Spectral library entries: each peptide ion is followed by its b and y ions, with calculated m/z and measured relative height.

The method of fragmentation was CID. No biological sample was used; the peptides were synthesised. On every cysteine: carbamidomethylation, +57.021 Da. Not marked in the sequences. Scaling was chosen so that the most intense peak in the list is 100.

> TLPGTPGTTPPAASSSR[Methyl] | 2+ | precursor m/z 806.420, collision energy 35
470.261 [3] [b5]; 571.794 [7] [y12^2]; 699.355 [100] [y15^2]; 786.410 [8] [y8];
826.430 [1] [b9]; 887.458 [2] [y9]; 1142.580 [18] [y12]

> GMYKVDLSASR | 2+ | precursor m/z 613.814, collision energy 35
175.119 [2] [y1]; 262.151 [2] [y2]; 333.188 [4] [y3]; 352.133 [10] [b3];
420.220 [16] [y4]; 438.251 [22] [y8^2]; 480.228 [8] [b4]; 483.242 [3] [b9^2];
519.783 [55] [y9^2]; 526.758 [1] [b10^2]; 533.304 [41] [y5]; 579.296 [31] [b5];
585.303 [9] [y10^2]; 648.331 [78] [y6]; 694.323 [21] [b6]; 747.400 [100] [y7];
807.407 [8] [b7]; 875.495 [22] [y8]; 894.439 [4] [b8]; 965.476 [2] [b9];
1038.558 [9] [y9]; 1052.508 [7] [b10]

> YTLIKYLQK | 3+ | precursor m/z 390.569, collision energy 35
147.113 [3] [y1]; 265.118 [20] [b2]; 275.171 [2] [y2]; 276.163 [7] [y4^2];
310.194 [2] [b5^2]; 340.211 [11] [y5^2]; 378.202 [2] [b3]; 396.753 [9] [y6^2];
453.295 [100] [y7^2]; 491.286 [3] [b4]; 503.818 [82] [y8^2]; 512.297 [1] [b8^2];
551.319 [10] [y4]; 679.414 [5] [y5]; 792.498 [1] [y6]

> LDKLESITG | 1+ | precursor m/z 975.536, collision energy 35
357.213 [3] [b3]; 470.297 [6] [b4]; 599.340 [17] [b5]; 619.330 [1] [y6];
686.372 [14] [b6]; 747.425 [7] [y7]; 799.456 [100] [b7]; 862.452 [1] [y8];
900.504 [43] [b8]

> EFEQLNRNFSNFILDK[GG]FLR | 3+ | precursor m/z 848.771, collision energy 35
277.118 [1] [b2]; 288.203 [5] [y2]; 339.208 [2] [y4^2]; 396.722 [2] [y5^2];
406.161 [1] [b3]; 435.271 [14] [y3]; 453.264 [6] [y6^2]; 459.227 [2] [b7^2];
509.806 [6] [y7^2]; 516.249 [5] [b8^2]; 534.219 [2] [b4]; 583.340 [8] [y8^2];
589.783 [5] [b9^2]; 633.299 [4] [b10^2]; 640.362 [4] [y9^2]; 647.304 [4] [b5];
677.409 [27] [y4]; 683.878 [8] [y10^2]; 690.321 [8] [b11^2]; 757.412 [5] [y11^2];
761.346 [3] [b6]; 763.855 [84] [b12^2]; 792.436 [55] [y5]; 814.433 [5] [y12^2];
820.397 [28] [b13^2]; 876.939 [2] [b14^2]; 892.484 [7] [y13^2]; 905.520 [100] [y6];
917.448 [7] [b7]; 934.452 [4] [b15^2]; 949.505 [19] [y14^2]; 1006.047 [15] [y15^2];
1018.604 [35] [y7]; 1031.490 [6] [b8]; 1055.521 [8] [b16^2]; 1070.077 [16] [y16^2];
1129.055 [5] [b17^2]; 1134.598 [11] [y17^2]; 1165.673 [10] [y8]; 1178.559 [9] [b9];
1185.598 [12] [b18^2]; 1208.132 [2] [y18^2]; 1265.591 [7] [b10]; 1279.716 [6] [y9];
1366.748 [4] [y10]; 1379.634 [5] [b11]; 1526.702 [5] [b12]; 1639.786 [6] [b13];
1752.870 [3] [b14]

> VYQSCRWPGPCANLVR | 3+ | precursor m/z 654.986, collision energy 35
263.139 [8] [b2]; 274.187 [1] [y2]; 387.271 [2] [y3]; 391.198 [7] [b3];
397.684 [1] [b6^2]; 415.221 [13] [y7^2]; 478.230 [3] [b4]; 490.724 [6] [b7^2];
492.258 [43] [y9^2]; 501.314 [1] [y4]; 539.250 [7] [b8^2]; 567.761 [56] [b9^2];
572.352 [5] [y5]; 585.298 [8] [y10^2]; 616.287 [12] [b10^2]; 638.260 [8] [b5];
663.348 [12] [y11^2]; 696.303 [2] [b11^2]; 732.382 [5] [y6]; 743.364 [24] [y12^2];
786.880 [95] [y13^2]; 788.843 [3] [b13^2]; 794.361 [4] [b6]; 829.435 [10] [y7];
845.385 [3] [b14^2]; 850.909 [100] [y14^2]; 886.456 [10] [y8]; 894.919 [3] [b15^2];
932.441 [6] [y15^2]; 980.441 [15] [b7]; 983.509 [17] [y9]; 1134.515 [3] [b9]

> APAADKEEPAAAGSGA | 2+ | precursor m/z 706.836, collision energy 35
234.108 [2] [y3]; 240.134 [7] [b3]; 291.130 [8] [y4]; 311.171 [9] [b4];
362.167 [21] [y5]; 406.693 [1] [b8^2]; 426.198 [12] [b5]; 433.204 [18] [y6];
455.219 [8] [b9^2]; 490.738 [4] [b10^2]; 504.241 [7] [y7]; 526.256 [13] [b11^2];
551.754 [6] [y12^2]; 554.293 [12] [b6]; 561.775 [41] [b12^2]; 587.273 [7] [y13^2];
590.286 [37] [b13^2]; 601.294 [100] [y8]; 622.791 [5] [y14^2]; 633.802 [98] [b14^2];
662.312 [53] [b15^2]; 671.318 [33] [y15^2]; 683.336 [20] [b7]; 730.337 [4] [y9];
812.378 [99] [b8]; 859.379 [11] [y10]; 909.431 [7] [b9]; 980.468 [37] [b10];
987.474 [14] [y11]; 1051.505 [72] [b11]; 1102.501 [14] [y12]; 1122.543 [60] [b12];
1173.538 [10] [y13]; 1179.564 [7] [b13]; 1244.575 [8] [y14]; 1266.596 [5] [b14]

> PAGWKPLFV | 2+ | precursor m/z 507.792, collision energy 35
169.097 [12] [b2]; 226.119 [5] [b3]; 265.155 [20] [y2]; 319.176 [2] [b6^2];
375.719 [7] [b7^2]; 378.239 [1] [y3]; 395.237 [3] [y6^2]; 412.198 [22] [b4];
449.253 [100] [b8^2]; 459.266 [3] [y8^2]; 475.292 [22] [y4]; 540.293 [12] [b5];
603.386 [13] [y5]; 637.346 [1] [b6]; 750.430 [29] [b7]; 789.466 [6] [y6];
846.487 [58] [y7]; 897.498 [23] [b8]; 917.524 [16] [y8]

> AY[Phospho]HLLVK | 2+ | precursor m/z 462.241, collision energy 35
147.113 [21] [y1]; 246.181 [35] [y2]; 305.208 [15] [y5^2]; 315.074 [28] [b2];
359.265 [34] [y3]; 426.723 [30] [y6^2]; 452.133 [24] [b3]; 472.349 [23] [y4];
565.217 [36] [b4]; 609.408 [55] [y5]; 678.301 [76] [b5]; 777.370 [100] [b6];
852.438 [2] [y6]

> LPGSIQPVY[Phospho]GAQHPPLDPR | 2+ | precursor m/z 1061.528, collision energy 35
596.340 [4] [b6]; 597.336 [3] [y5]; 694.388 [22] [y6]; 714.837 [1] [b13^2];
763.861 [4] [y13^2]; 792.461 [1] [b8]; 811.890 [1] [b15^2]; 831.447 [6] [y7];
884.433 [2] [y15^2]; 925.945 [2] [b17^2]; 927.949 [9] [y16^2]; 956.459 [88] [y17^2];
959.506 [3] [y8]; 974.472 [5] [b18^2]; 1004.986 [4] [y18^2]; 1030.543 [7] [y9];
1035.491 [5] [b9]; 1087.564 [5] [y10]; 1092.513 [2] [b10]; 1163.550 [1] [b11];
1291.608 [3] [b12]; 1330.594 [4] [y11]; 1428.667 [22] [b13]; 1429.662 [9] [y12];
1525.720 [4] [b14]; 1526.715 [19] [y13]; 1622.773 [5] [b15]; 1735.857 [3] [b16];
1850.884 [100] [b17]

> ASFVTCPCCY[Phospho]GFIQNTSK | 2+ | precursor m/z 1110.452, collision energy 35
335.193 [2] [y3]; 405.213 [3] [b4]; 449.235 [8] [y4]; 506.261 [5] [b5];
577.294 [18] [y5]; 649.268 [7] [y10^2]; 666.292 [12] [b6]; 690.378 [13] [y6];
729.283 [3] [y11^2]; 777.809 [31] [y12^2]; 837.446 [6] [y7]; 857.825 [38] [y13^2];
894.468 [12] [y8]; 908.349 [50] [y14^2]; 923.375 [2] [b8]; 957.883 [23] [y15^2];
1031.417 [26] [y16^2]; 1074.933 [6] [y17^2]; 1083.406 [11] [b9]; 1137.498 [7] [y9];
1297.528 [6] [y10]; 1326.435 [5] [b10]; 1383.457 [3] [b11]; 1457.559 [5] [y11];
1530.525 [5] [b12]; 1554.612 [100] [y12]; 1643.609 [12] [b13]; 1714.642 [12] [y13];
1771.668 [5] [b14]; 1815.690 [8] [y14]; 1885.711 [2] [b15]

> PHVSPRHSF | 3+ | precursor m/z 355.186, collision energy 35
166.086 [18] [y1]; 235.119 [50] [b2]; 253.118 [18] [y2]; 322.169 [8] [y5^2];
334.187 [13] [b3]; 337.690 [5] [b6^2]; 365.685 [7] [y6^2]; 406.220 [63] [b7^2];
415.219 [62] [y7^2]; 421.219 [3] [b4]; 449.736 [38] [b8^2]; 483.749 [100] [y8^2];
643.331 [5] [y5]; 730.363 [7] [y6]

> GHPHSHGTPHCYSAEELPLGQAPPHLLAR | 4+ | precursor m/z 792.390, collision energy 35
268.501 [1] [y7^3]; 305.195 [3] [y5^2]; 353.722 [2] [y6^2]; 359.240 [2] [y3];
402.248 [27] [y7^2]; 429.199 [1] [b4]; 437.767 [5] [y8^2]; 472.324 [7] [y4];
501.796 [3] [y9^2]; 509.550 [2] [b14^3]; 516.231 [2] [b5]; 523.239 [4] [b10^2];
530.307 [9] [y10^2]; 571.321 [1] [y16^3]; 586.849 [2] [y11^2]; 595.578 [7] [b16^3];
600.332 [2] [y17^3]; 603.255 [6] [b11^2]; 609.383 [3] [y5]; 633.273 [10] [b17^3];
635.375 [23] [y12^2]; 653.290 [3] [b6]; 654.686 [2] [y18^3]; 665.624 [15] [b18^3];
684.786 [8] [b12^2]; 691.917 [10] [y13^2]; 703.318 [5] [b19^3]; 706.436 [13] [y6];
708.030 [9] [y19^3]; 710.312 [3] [b7]; 722.325 [8] [b20^3]; 728.302 [10] [b13^2];
753.716 [3] [y20^3]; 756.438 [8] [y14^2]; 763.821 [3] [b14^2]; 765.012 [22] [b21^3];
803.489 [85] [y7]; 811.359 [8] [b8]; 819.750 [2] [y22^3]; 820.960 [3] [y15^2];
828.342 [9] [b15^2]; 838.757 [3] [y23^3]; 853.393 [3] [b24^3]; 856.478 [3] [y16^2];
874.526 [17] [y8]; 884.443 [6] [y24^3]; 892.863 [32] [b16^2]; 899.994 [6] [y17^2];
908.412 [1] [b9]; 913.454 [7] [y25^3]; 936.773 [4] [b26^3]; 949.405 [100] [b17^2];
959.140 [5] [y26^3]; 974.468 [4] [b27^3]; 981.526 [8] [y18^2]; 991.491 [79] [y27^3];
997.932 [3] [b18^2]; 1002.584 [7] [y9]; 1037.177 [2] [y28^3]; 1045.471 [5] [b10];
1054.474 [14] [b19^2]; 1059.606 [11] [y10]; 1061.541 [8] [y19^2]; 1082.984 [5] [b20^2];
1147.014 [12] [b21^2]; 1172.690 [3] [y11]; 1182.532 [25] [b22^2]; 1257.632 [1] [y23^2];
1269.743 [7] [y12]; 1369.677 [1] [y25^2]; 1438.206 [1] [y26^2]

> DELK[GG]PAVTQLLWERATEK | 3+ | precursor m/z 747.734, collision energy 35
245.077 [2] [b2]; 358.161 [2] [b3]; 600.299 [6] [b4]; 687.872 [1] [y11^2];
821.452 [100] [y14^2]; 942.521 [5] [y15^2]; 999.063 [4] [y16^2]